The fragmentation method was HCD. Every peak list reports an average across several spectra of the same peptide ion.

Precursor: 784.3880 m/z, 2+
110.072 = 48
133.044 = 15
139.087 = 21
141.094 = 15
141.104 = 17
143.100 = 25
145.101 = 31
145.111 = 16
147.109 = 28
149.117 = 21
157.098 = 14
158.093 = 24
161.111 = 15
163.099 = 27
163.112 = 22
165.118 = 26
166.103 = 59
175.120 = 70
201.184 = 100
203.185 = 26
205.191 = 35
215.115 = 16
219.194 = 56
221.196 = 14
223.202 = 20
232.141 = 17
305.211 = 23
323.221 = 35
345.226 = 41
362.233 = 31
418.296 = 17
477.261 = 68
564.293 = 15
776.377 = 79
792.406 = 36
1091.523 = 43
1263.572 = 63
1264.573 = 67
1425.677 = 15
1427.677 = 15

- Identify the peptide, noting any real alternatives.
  {"[iTRAQ8plex]-GDSLDAC[Carbamidomethyl]AELGR": 0.99}

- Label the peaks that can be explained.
  175.120 → y(1)
232.141 → y(2)
345.226 → y(3)
776.377 → y(7)
1091.523 → y(10)
362.233 → b(1)
477.261 → b(2)
564.293 → b(3)
792.406 → b(5)
158.093 → y(1)-NH3
215.115 → y(2)-NH3
133.044 → Imm-C(cam)
305.211 → intact tag

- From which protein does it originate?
  PEP-dependent dihydroxyacetone kinase, dihydroxyacetone-binding subunit DhaK (dhaK, P76015), residues 167 to 178.